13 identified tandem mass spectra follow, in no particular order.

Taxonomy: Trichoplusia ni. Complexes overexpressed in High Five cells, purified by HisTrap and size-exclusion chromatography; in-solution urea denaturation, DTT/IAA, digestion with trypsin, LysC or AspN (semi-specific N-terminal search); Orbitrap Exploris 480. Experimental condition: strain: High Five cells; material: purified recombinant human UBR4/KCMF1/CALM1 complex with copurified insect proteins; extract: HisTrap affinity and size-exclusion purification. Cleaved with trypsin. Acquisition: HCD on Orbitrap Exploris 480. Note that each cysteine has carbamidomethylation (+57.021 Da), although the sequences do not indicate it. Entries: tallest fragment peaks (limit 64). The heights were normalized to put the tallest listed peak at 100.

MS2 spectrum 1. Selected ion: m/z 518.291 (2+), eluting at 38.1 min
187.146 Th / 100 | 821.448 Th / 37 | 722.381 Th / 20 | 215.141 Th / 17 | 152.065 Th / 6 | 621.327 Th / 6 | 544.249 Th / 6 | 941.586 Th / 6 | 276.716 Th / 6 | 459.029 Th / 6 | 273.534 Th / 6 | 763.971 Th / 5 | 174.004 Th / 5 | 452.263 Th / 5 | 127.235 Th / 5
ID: TIVTETMLK, very likely, 90%
Calculated monoisotopic mass: 1034.5682 Da; Order taken from the database: T1-I2, E5-K9
Fragment assignments:
a2: 187.146
b2: 215.141
y5: 621.327
y6: 722.381
y7: 821.448

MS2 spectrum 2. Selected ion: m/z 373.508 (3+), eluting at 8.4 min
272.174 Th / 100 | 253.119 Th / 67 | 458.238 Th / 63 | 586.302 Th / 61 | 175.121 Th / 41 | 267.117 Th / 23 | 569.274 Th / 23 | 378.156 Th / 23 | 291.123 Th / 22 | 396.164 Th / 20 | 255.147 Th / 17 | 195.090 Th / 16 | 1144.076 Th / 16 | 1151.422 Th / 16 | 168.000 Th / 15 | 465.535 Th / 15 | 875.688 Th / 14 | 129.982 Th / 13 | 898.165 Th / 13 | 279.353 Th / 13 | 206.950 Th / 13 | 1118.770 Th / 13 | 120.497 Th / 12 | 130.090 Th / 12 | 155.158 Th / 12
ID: HGNSHQGEPR, near certain, 99%
Calculated monoisotopic mass: 1117.5013 Da; Order taken from the database: H1-G2, N3-S4, G7-E8
Fragment assignments:
y1: 175.121
b2: 195.090
y2-NH3: 255.147
b5 2+: 267.117
y2: 272.174
b3-H2O: 291.123
b4-H2O: 378.156
b4: 396.164
y4: 458.238
y5-NH3: 569.274
y5: 586.302

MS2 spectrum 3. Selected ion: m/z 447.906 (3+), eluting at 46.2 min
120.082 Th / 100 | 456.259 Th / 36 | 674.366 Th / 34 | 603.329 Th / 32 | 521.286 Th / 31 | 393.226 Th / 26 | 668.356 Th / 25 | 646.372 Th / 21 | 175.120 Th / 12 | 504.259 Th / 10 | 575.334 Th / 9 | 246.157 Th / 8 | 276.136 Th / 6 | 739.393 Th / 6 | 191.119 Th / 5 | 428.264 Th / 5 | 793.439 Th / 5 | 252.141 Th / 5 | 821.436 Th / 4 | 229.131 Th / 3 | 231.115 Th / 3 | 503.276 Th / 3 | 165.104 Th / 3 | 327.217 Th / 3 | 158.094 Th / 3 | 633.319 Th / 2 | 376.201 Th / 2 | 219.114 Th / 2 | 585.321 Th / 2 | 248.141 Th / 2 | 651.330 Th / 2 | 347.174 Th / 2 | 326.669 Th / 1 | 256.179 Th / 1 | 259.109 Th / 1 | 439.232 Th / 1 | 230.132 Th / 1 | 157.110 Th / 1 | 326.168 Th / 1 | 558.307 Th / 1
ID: RVAEFAFQFAR, near certain, 99%
Calculated monoisotopic mass: 1340.6990 Da; Order taken from the database: R1-V2
Fragment assignments:
F immonium: 120.082
y1-H2O: 157.110
y1-NH3: 158.094
y1: 175.120
internal-FA-CO: 191.119
internal-FA: 219.114
y2-NH3: 229.131
y2: 246.157
internal-FQ-CO: 248.141
b2: 256.179
internal-FQ: 276.136
y5-NH3 2+: 326.168
b3: 327.217
internal-AFQ: 347.174
y3-NH3: 376.201
y3: 393.226
a4: 428.264
b4-NH3: 439.232
b4: 456.259
y4-H2O: 503.276
y4-NH3: 504.259
y4: 521.286
a5: 575.334
b5-H2O: 585.321
b5: 603.329
a6: 646.372
y5-NH3: 651.330
y5: 668.356
b6: 674.366
y6: 739.393
a7: 793.439
b7: 821.436

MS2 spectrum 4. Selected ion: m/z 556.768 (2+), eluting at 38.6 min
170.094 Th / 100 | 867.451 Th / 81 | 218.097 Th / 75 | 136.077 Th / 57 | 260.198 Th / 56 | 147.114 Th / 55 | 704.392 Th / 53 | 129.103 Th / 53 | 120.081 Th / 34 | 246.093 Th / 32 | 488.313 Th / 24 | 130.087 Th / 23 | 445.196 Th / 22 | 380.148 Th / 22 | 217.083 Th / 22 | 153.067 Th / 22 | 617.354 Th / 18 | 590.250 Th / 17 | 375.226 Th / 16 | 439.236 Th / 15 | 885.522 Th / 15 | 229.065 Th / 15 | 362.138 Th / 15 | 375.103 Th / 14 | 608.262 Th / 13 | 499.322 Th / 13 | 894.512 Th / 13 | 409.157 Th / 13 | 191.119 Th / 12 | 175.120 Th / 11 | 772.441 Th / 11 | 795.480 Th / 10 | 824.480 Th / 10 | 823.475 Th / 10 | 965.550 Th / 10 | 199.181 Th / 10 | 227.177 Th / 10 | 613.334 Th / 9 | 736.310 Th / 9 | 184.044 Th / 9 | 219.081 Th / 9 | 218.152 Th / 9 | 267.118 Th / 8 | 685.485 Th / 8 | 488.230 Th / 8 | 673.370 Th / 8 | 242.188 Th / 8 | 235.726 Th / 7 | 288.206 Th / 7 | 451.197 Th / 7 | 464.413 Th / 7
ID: NMYSEIDIK, near certain, 99%
Calculated monoisotopic mass: 1111.5220 Da; Order taken from the database: N1-M2
Fragment assignments:
y1-H2O: 129.103
y1-NH3: 130.087
Y immonium: 136.077
y1: 147.114
internal-SE: 217.083
a2: 218.097
b2-NH3: 229.065
y2-H2O: 242.188
b2: 246.093
y2: 260.198
internal-YSE-H2O: 362.138
y3: 375.226
internal-YSE: 380.148
b3: 409.157
internal-SEID: 445.196
y4: 488.313
y5: 617.354
y6: 704.392
y7: 867.451

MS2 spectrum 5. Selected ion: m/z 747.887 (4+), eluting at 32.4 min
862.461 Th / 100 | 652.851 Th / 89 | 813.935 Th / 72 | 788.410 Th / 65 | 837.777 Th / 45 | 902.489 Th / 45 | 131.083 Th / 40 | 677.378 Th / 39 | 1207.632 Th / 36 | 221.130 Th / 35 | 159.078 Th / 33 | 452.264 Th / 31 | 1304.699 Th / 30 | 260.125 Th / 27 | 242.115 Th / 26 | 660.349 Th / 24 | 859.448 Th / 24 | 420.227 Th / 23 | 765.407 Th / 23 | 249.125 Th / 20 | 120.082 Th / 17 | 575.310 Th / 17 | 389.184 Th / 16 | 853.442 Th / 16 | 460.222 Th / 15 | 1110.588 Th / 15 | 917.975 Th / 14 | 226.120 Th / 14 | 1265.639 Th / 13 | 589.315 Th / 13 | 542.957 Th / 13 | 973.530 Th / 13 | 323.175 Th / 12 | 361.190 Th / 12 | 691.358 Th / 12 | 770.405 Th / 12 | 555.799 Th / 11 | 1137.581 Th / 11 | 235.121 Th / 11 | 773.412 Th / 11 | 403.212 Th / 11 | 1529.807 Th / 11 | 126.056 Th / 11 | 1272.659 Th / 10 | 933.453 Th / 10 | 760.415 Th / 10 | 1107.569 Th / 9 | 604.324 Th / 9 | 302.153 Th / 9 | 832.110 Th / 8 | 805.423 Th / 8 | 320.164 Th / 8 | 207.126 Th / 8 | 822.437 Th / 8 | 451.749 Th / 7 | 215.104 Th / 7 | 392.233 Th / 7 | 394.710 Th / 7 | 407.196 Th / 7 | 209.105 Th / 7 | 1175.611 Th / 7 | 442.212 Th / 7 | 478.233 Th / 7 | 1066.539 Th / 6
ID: SATFAPPHTGVAQPPPQPPHAPQPQPHAK, near certain, 99%
Calculated monoisotopic mass: 2987.5155 Da; Order taken from the database: S1-A2, P6-V11, P16-Q17, P22-Q23, P24-Q25, P26-K29
Fragment assignments:
F immonium: 120.082
a2: 131.083
b2: 159.078
internal-PH-CO: 207.126
internal-HA: 209.105
internal-TF-CO: 221.130
internal-QP: 226.120
internal-PH: 235.121
b3-H2O: 242.115
internal-TF: 249.125
b3: 260.125
internal-ATF-H2O: 302.153
internal-ATF: 320.164
internal-QPP: 323.175
b4-H2O: 389.184
y7-NH3 2+: 394.710
internal-APPH: 403.212
b4: 407.196
internal-QPPP: 420.227
y8 2+: 451.749
y4: 452.264
b5-H2O: 460.222
b5: 478.233
y15 3+: 542.957
y10 2+: 555.799
y16 3+: 575.310
internal-PPHTGV: 589.315
y11 2+: 604.324
y12 2+: 652.851
y6-NH3: 660.349
y6: 677.378
y14 2+: 765.407
y7-NH3: 788.410
y15 2+: 813.935
y24 3+: 837.777
y16 2+: 862.461
y8: 902.489
y17-NH3 2+: 917.975
y9: 973.530
b11: 1066.539
y10: 1110.588
b12: 1137.581
y11: 1207.632
b13: 1265.639
y12: 1304.699
y14: 1529.807

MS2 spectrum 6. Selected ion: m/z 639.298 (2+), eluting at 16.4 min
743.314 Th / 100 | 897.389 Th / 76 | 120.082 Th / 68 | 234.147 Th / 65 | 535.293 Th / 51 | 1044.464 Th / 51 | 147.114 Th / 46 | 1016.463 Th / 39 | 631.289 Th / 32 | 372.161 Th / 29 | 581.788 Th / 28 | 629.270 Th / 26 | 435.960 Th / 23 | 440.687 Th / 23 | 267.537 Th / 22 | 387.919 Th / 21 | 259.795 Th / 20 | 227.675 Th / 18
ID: DRDQNNPGFSK, near certain, 99%
Calculated monoisotopic mass: 1276.5796 Da; Order taken from the database: R2-N5, P7-G8
Fragment assignments:
F immonium: 120.082
y1: 147.114
y2: 234.147
b6 2+: 372.161
b8-NH3 2+: 440.687
y5: 535.293
y10 2+: 581.788
b5: 629.270
b6: 743.314
b8: 897.389
a9: 1016.463
b9: 1044.464

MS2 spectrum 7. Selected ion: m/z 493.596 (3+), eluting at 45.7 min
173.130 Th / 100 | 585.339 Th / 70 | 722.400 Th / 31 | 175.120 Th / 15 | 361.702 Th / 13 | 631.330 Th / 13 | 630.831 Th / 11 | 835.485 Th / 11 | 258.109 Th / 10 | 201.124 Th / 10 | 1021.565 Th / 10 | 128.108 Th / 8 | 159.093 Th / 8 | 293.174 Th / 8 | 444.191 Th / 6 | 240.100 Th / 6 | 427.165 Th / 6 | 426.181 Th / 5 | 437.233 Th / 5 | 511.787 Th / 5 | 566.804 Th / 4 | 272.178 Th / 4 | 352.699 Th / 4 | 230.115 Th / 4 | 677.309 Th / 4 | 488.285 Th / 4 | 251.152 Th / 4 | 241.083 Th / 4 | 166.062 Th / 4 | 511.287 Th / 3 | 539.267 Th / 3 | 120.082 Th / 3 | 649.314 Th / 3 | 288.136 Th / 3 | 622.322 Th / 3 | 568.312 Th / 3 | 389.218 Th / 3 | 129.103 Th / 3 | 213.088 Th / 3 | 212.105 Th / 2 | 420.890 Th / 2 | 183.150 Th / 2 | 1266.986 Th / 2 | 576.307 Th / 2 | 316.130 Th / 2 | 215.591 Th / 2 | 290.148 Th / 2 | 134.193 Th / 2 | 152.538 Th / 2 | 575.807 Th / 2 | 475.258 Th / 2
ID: SIQEWIHPVVDR, near certain, 99%
Calculated monoisotopic mass: 1477.7678 Da; Order taken from the database: S1-I2
Fragment assignments:
W immonium: 159.093
a2: 173.130
y1: 175.120
b2: 201.124
internal-QE-CO: 230.115
internal-QE-H2O: 240.100
internal-IH: 251.152
internal-QE: 258.109
internal-EW-CO: 288.136
y2: 290.148
y5 2+: 293.174
internal-EW: 316.130
y6-H2O 2+: 352.699
y6 2+: 361.702
y3: 389.218
internal-QEW-H2O: 426.181
internal-WIH: 437.233
internal-QEW: 444.191
y4: 488.285
y8 2+: 511.287
y9-H2O 2+: 566.804
y5-NH3: 568.312
y9 2+: 575.807
y9 2+ iso1: 576.307
y5: 585.339
y10-H2O 2+: 630.831
y10-NH3 2+: 631.330
y6: 722.400
y7: 835.485
y8: 1021.565

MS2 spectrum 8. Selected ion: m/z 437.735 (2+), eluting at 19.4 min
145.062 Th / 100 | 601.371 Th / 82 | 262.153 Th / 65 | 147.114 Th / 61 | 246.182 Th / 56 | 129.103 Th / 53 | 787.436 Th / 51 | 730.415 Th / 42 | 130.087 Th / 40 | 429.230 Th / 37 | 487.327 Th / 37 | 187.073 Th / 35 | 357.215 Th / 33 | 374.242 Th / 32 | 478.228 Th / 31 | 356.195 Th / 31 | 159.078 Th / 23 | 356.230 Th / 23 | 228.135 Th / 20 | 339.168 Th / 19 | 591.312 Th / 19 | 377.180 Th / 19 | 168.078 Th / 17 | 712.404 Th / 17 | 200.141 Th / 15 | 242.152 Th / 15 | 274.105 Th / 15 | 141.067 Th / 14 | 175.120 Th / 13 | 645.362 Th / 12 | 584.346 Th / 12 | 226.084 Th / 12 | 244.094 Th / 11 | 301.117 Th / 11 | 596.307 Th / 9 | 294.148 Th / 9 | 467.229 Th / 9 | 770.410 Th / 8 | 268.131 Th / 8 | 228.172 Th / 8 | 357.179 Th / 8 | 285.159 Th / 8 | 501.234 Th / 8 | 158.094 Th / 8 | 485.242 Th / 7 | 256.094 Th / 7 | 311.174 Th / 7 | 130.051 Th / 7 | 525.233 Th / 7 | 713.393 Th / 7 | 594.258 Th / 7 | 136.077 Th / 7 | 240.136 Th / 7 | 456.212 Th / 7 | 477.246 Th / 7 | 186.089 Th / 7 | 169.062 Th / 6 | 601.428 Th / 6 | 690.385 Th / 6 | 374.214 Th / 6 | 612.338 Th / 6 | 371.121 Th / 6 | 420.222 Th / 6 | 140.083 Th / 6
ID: SGENLQVK, near certain, 99%
Calculated monoisotopic mass: 873.4556 Da; Order taken from the database: none
Fragment assignments:
y1-H2O: 129.103
y1-NH3: 130.087
b2: 145.062
y1: 147.114
internal-GE-CO: 159.078
internal-GE-H2O: 169.062
internal-GE: 187.073
internal-NL-CO: 200.141
internal-EN-H2O: 226.084
internal-NL: 228.135
y2-H2O: 228.172
internal-LQ: 242.152
internal-EN: 244.094
y2: 246.182
b3-H2O: 256.094
b3: 274.105
internal-GEN: 301.117
internal-ENL-H2O: 339.168
internal-NLQ: 356.195
y3-H2O: 356.230
internal-ENL: 357.179
y3-NH3: 357.215
b4-NH3: 371.121
y3: 374.242
internal-ENLQ: 485.242
y4: 487.327
b5: 501.234
y5-NH3: 584.346
y5: 601.371
y6-H2O: 712.404
y6-NH3: 713.393
y6: 730.415
y7-NH3: 770.410
y7: 787.436

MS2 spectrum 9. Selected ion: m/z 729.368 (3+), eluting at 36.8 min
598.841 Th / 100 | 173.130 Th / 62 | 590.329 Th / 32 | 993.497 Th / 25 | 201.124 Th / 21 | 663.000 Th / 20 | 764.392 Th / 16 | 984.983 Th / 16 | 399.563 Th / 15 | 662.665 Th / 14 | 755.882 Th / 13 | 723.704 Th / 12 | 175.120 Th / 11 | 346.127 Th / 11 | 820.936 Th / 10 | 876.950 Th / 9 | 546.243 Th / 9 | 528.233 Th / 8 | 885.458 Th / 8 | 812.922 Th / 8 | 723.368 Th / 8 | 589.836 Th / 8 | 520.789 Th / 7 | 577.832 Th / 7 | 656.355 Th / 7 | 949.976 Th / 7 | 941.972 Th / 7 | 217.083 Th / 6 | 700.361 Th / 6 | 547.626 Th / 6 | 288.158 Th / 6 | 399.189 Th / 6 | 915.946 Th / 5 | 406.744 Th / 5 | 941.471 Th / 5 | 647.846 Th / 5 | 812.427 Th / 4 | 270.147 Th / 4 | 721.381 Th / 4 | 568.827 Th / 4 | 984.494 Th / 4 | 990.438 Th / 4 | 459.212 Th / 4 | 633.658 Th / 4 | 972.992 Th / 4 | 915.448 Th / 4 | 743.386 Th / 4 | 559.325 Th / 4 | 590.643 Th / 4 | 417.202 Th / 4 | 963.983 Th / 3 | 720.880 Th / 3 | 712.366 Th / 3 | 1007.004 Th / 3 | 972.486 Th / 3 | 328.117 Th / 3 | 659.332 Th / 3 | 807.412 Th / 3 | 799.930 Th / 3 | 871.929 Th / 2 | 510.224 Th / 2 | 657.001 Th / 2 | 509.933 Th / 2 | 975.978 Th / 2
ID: SLSEEISEDPMRPRPSSLR, near certain, 99%
Calculated monoisotopic mass: 2185.0797 Da; Order taken from the database: P10-R12, P13-R14, P15-L18
Fragment assignments:
a2: 173.130
y1: 175.120
b2: 201.124
internal-SE: 217.083
b3-H2O: 270.147
b3: 288.158
internal-SEE-H2O: 328.117
internal-SEE: 346.127
b4-H2O: 399.189
y7 2+: 406.744
b4: 417.202
internal-LSEE: 459.212
b5-H2O: 528.233
b5: 546.243
y5: 559.325
y10-H2O 2+: 589.836
y10-NH3 2+: 590.329
y10 2+: 598.841
y16 3+: 633.658
y11-NH3 2+: 647.846
y11 2+: 656.355
b6: 659.332
y17 3+: 662.665
y17 3+ iso1: 663.000
y18 3+: 700.361
y12-NH3 2+: 712.366
y12 2+: 720.880
y12 2+ iso1: 721.381
prec-H2O 3+: 723.368
prec-NH3 3+: 723.704
y13-NH3 2+: 755.882
y13 2+: 764.392
y14-NH3 2+: 812.427
y14-NH3 2+ iso1: 812.922
y14 2+: 820.936
y15-NH3 2+: 876.950
y15 2+: 885.458
y16-NH3 2+: 941.471
y16-NH3 2+ iso1: 941.972
y16 2+: 949.976
y17-H2O 2+: 984.494
y17-NH3 2+: 984.983
b9: 990.438
y17 2+: 993.497

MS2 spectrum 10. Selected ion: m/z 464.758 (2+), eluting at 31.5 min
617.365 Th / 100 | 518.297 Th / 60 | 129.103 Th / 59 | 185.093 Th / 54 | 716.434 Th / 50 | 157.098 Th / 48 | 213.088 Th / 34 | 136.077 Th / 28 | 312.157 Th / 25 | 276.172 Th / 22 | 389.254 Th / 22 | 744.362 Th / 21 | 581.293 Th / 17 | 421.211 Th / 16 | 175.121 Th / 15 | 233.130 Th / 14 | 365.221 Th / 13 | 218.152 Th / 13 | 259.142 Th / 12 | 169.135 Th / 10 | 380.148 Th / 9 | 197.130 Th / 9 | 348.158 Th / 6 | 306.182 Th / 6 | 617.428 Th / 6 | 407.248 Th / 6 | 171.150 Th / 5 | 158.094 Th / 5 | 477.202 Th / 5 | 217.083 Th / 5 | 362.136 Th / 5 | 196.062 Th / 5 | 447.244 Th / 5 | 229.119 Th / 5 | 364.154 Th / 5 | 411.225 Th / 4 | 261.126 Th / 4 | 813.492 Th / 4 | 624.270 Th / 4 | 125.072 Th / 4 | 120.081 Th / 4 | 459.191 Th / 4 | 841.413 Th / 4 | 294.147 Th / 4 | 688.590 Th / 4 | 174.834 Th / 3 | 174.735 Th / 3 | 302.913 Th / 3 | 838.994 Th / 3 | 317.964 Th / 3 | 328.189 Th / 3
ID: DPVVEITR, near certain, 99%
Calculated monoisotopic mass: 927.5025 Da; Order taken from the database: none
Fragment assignments:
y1-NH3: 158.094
internal-PV-CO: 169.135
y1: 175.121
a2: 185.093
internal-PV: 197.130
b2: 213.088
internal-VE: 229.119
y2-NH3: 259.142
y2: 276.172
b3-H2O: 294.147
b3: 312.157
internal-VVE: 328.189
y3: 389.254
y7 2+: 407.248
b4: 411.225
y4: 518.297
y5: 617.365
y6: 716.434
y7: 813.492

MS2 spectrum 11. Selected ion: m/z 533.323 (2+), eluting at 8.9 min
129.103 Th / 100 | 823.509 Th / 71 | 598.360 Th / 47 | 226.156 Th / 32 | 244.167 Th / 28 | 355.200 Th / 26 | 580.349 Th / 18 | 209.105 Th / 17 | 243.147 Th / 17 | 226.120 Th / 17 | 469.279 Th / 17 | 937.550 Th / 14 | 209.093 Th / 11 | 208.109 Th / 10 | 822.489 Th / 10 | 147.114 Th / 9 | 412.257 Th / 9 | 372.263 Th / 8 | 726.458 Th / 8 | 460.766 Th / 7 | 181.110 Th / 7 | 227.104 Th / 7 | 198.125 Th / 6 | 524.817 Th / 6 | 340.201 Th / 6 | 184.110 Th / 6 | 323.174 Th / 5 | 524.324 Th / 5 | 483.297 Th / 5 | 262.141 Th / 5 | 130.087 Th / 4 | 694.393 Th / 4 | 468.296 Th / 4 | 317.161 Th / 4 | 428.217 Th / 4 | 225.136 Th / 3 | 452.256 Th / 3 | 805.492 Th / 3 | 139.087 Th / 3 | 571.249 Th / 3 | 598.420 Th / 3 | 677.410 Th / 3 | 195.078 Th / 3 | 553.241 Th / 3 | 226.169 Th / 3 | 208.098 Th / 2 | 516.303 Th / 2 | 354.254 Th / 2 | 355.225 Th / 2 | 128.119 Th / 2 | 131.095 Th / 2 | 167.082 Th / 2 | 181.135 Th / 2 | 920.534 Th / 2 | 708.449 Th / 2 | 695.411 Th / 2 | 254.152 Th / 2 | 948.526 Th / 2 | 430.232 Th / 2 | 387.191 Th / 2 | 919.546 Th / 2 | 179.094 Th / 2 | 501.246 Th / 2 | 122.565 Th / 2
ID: KNPKPEKPK, near certain, 99%
Calculated monoisotopic mass: 1064.6342 Da; Order taken from the database: P5-E6
Fragment assignments:
y1-H2O: 129.103
y1-NH3: 130.087
y1: 147.114
internal-PE-H2O: 209.093
b2-H2O: 225.136
b2-NH3: 226.120
y2-H2O: 226.156
internal-PE: 227.104
b2: 243.147
y2: 244.167
b3-NH3: 323.174
b3: 340.201
y3-H2O: 354.254
internal-KPE: 355.200
y3: 372.263
y7 2+: 412.257
internal-PKPE: 452.256
y8-NH3 2+: 460.766
b4: 468.296
y8 2+: 469.279
y4-H2O: 483.297
prec-H2O 2+: 524.324
prec-NH3 2+: 524.817
y5-H2O: 580.349
y5: 598.360
b6: 694.393
y6-H2O: 708.449
y6: 726.458
y7-H2O: 805.492
b7: 822.489
y7: 823.509
b8: 919.546
y8-NH3: 920.534
y8: 937.550

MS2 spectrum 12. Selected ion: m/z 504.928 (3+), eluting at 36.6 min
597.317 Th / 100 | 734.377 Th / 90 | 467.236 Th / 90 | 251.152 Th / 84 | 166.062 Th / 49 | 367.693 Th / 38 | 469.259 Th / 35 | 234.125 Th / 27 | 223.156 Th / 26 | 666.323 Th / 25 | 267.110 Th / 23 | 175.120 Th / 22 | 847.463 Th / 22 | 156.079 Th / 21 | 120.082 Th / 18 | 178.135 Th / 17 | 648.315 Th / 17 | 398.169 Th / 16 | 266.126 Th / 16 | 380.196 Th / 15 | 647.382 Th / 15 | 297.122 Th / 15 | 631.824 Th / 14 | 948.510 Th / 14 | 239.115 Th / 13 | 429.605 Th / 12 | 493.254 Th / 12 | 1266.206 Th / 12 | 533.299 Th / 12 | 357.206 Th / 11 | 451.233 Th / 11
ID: LHEANTLHQFFR, near certain, 99%
Calculated monoisotopic mass: 1511.7633 Da; Order taken from the database: none
Fragment assignments:
F immonium: 120.082
y1: 175.120
a2: 223.156
internal-HE-CO: 239.115
b2: 251.152
internal-HQ: 266.126
internal-HE: 267.110
y5 2+: 367.693
b3: 380.196
b4: 451.233
y11 3+: 467.236
y3: 469.259
y4: 597.317
y10 2+: 631.824
b6-H2O: 648.315
b6: 666.323
y5: 734.377
y6: 847.463
y7: 948.510

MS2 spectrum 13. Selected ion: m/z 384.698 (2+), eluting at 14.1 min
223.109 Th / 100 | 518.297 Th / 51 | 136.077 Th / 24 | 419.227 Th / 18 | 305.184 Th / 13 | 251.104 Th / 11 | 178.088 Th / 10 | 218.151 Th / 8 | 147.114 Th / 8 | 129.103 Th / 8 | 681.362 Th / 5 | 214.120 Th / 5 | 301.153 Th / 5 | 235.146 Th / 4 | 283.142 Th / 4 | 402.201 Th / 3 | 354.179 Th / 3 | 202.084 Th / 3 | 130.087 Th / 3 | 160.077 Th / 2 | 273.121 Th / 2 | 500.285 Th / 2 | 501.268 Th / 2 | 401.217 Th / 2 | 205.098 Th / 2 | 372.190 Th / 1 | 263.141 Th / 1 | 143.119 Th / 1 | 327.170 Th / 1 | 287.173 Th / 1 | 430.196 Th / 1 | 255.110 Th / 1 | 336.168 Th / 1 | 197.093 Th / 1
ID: SYVNSAK, near certain, 99%
Calculated monoisotopic mass: 767.3814 Da; Order taken from the database: none
Fragment assignments:
y1-H2O: 129.103
y1-NH3: 130.087
Y immonium: 136.077
y1: 147.114
internal-NS: 202.084
internal-VN: 214.120
y2: 218.151
a2: 223.109
internal-YV-CO: 235.146
b2: 251.104
internal-NSA-H2O: 255.110
internal-YV: 263.141
internal-NSA: 273.121
internal-VNS-H2O: 283.142
y3-H2O: 287.173
internal-VNS: 301.153
y3: 305.184
internal-VNSA: 372.190
y4-H2O: 401.217
y4-NH3: 402.201
y4: 419.227
y5-H2O: 500.285
y5-NH3: 501.268
y5: 518.297
y6: 681.362